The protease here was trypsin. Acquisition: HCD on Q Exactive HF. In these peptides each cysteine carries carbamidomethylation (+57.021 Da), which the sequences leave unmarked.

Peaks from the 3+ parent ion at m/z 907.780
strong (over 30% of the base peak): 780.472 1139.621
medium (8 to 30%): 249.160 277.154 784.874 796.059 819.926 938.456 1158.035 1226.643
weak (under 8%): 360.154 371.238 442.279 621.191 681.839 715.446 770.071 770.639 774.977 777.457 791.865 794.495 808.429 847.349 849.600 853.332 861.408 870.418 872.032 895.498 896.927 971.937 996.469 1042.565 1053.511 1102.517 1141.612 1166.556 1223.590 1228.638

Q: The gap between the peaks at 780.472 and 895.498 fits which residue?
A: Difference 115.026, in line with aspartate (D) (residue mass 115.027).

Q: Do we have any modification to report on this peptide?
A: None to report.

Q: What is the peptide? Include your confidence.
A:
  IYIQNVDHCNTHSPFDPQIAPVR | 0.99

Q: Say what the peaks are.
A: 371.238 y_3, 442.279 y_4, 780.472 y_7, 895.498 y_8, 1042.565 y_9, 1139.621 y_10, 1226.643 y_11, 938.456 y_16 2+, 1102.517 y_19 2+, 1166.556 y_20 2+, 277.154 b_2, 791.865 b_13 2+, 861.408 y_15-NH3 2+, 1158.035 y_20-NH3 2+, 249.160 a_2, 360.154 PFD internal

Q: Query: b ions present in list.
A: b2 and b13.

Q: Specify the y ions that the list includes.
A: y3, y4, y7, y8, y9, y10, y11, y16, y19 and y20.

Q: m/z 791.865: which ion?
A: That's b_13 2+ at m/z 791.865, in other words the first 13 residues (IYIQNVDHCNTHS), charge 2+.